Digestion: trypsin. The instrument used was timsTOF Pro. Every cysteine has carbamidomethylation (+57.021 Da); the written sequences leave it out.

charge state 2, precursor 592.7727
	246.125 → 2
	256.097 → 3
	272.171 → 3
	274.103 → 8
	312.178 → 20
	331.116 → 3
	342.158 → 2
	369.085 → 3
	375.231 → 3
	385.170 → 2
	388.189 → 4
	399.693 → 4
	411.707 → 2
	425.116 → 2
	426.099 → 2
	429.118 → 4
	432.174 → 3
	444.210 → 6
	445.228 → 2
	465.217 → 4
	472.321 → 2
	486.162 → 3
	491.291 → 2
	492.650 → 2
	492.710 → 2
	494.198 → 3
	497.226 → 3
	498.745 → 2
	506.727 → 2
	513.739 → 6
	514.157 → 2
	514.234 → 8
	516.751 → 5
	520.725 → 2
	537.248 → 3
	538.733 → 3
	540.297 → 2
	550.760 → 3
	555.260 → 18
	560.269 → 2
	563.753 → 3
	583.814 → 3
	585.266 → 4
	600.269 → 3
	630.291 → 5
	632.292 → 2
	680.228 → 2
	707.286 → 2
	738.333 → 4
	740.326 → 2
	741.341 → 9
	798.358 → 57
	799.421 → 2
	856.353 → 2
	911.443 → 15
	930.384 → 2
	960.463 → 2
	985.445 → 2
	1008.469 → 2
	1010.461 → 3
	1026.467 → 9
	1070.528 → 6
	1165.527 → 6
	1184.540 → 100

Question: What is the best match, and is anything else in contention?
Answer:
1) SADLGWQDHR, probability 0.99

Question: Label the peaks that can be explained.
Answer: 312.178 is y2, 555.260 is y4, 741.341 is y5, 798.358 is y6, 399.693 is y6^2, 911.443 is y7, 1026.467 is y8, 513.739 is y8^2, 274.103 is b3, 444.210 is b5, 630.291 is b6, 537.248 is y4-H2O, 1008.469 is y8-H2O, 256.097 is b3-H2O, 740.326 is b7-H2O, 856.353 is b8-NH3, 1184.540 is prec

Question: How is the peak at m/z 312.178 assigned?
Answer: Assignment for m/z 312.178: y2, i.e. the last 2 residues (HR), charge 1+.

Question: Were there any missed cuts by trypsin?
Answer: Zero missed sites.

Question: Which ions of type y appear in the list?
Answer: y2, y4, y5, y6, y7 and y8.